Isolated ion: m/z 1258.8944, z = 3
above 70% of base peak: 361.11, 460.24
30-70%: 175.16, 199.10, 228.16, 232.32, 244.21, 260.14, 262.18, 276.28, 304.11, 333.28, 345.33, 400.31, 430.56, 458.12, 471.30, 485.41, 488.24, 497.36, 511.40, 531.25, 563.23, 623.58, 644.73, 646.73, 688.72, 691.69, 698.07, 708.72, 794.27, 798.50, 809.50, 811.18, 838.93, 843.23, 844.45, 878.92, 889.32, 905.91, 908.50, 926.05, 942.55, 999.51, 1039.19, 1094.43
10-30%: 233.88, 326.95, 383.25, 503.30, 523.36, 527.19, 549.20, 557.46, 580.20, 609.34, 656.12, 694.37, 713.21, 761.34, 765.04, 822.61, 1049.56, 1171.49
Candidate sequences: no peptide assigned
Observed mass: 3773.661 Da

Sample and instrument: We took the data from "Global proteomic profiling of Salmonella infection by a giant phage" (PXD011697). Sample conditions: organism: Salmonella enterica serovar Typhimurium; material: cells; medium: M9CA medium with glucose. Protease used: trypsin. The instrument was Orbitrap Fusion Lumos. Low-resolution MS/MS; allow 0.5 m/z on fragment masses.